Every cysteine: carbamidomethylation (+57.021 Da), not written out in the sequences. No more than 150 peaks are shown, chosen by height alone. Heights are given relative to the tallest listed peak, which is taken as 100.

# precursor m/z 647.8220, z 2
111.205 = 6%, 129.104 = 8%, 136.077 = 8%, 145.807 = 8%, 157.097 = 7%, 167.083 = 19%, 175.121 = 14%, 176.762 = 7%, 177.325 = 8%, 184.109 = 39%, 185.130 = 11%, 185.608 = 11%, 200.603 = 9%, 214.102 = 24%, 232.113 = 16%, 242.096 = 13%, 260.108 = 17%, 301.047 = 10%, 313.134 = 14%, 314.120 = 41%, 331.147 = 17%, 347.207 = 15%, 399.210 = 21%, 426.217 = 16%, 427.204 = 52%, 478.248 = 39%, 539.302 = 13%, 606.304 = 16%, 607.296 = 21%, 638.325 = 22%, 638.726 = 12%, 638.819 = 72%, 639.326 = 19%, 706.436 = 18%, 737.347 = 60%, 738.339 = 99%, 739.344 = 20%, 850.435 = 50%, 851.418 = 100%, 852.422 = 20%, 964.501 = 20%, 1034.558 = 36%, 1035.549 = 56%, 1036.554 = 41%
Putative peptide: QMALLMQ[Deamidated]MTAR
Posterior probability: 0.99
Modified residues: deamidation on Q7; Theoretical neutral mass: 1293.6243 Da; Precursor error: +3.9 ppm; Intensity explained: 65%; Bond coverage: 8 of 10; Source protein: Ankyrin repeat domain-containing protein 12 (ANKRD12, Q6UB98); Residues: 136-146
Ion assignments: 851.418 y_7; 738.339 y_6; 638.819 parent-H2O²⁺; 1035.549 y_9; 427.204 b_4-NH3; 314.120 b_3-NH3; 1036.554 y_9+i; 478.248 y_4; 607.296 y_5; 852.422 y_7+i; 739.344 y_6+i; 964.501 y_8; 639.326 parent-H2O²⁺+i; 260.108 b_2; 331.147 b_3; 232.113 a_2; 426.217 y_7²⁺; 347.207 y_3; 175.121 y_1; 313.134 b_3-H2O; 539.302 b_5-H2O; 242.096 b_2-H2O; 185.130 internal AL

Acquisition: Sample: Homo sapiens. Digested with trypsin. Fragmentation technique: HCD.